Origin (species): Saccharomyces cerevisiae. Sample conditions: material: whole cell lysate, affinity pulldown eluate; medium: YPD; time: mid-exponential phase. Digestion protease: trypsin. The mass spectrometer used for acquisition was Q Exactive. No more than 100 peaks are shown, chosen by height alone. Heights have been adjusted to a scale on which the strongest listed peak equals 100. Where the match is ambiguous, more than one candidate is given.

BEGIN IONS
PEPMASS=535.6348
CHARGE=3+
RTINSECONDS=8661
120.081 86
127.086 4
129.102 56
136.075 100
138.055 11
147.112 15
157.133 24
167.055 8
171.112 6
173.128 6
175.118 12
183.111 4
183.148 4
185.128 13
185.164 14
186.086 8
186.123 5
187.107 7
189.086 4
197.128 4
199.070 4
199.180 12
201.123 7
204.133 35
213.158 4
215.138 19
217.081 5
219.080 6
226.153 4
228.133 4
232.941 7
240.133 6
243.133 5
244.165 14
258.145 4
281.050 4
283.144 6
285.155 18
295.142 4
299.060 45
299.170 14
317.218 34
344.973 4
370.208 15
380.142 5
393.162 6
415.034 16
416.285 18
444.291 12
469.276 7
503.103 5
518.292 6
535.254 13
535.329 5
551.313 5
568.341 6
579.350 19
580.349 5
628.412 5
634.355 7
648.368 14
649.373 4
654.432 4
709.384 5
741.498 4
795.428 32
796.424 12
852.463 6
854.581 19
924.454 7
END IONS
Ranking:
* ALNAVVLESEYVLGK | 99%
Calculated monoisotopic mass: 1603.8821 Da
Intensity explained: 55%
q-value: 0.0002
Protein match: Copper-transporting ATPase (CCC2, P38995)
Taxon: Saccharomyces cerevisiae
Measured neutral mass: 1603.883 Da
Stretches of unproven order: A1-L2, L7-E8, S9-E10
Peak assignments:
mz,ion
136.075,Imm-Y
129.102,y1-H2O
204.133,y2
317.218,y3
795.428,y7
157.133,a2
579.350,y5
215.138,int LE-CO
285.155,int NAV
416.285,y4
147.112,y1
370.208,b4
299.170,b3
185.164,int VL-CO
185.128,b2
186.086,int NA
469.276,b5
187.107,y2-NH3
568.341,b6
171.112,int AV
580.349,y5 iso1
380.142,int SEY
217.081,int ES
243.133,int LE
186.123,y2-H2O
551.313,b6-NH3
189.086,int ES-CO
213.158,int VL
199.070,int ES-H2O
228.133,int LN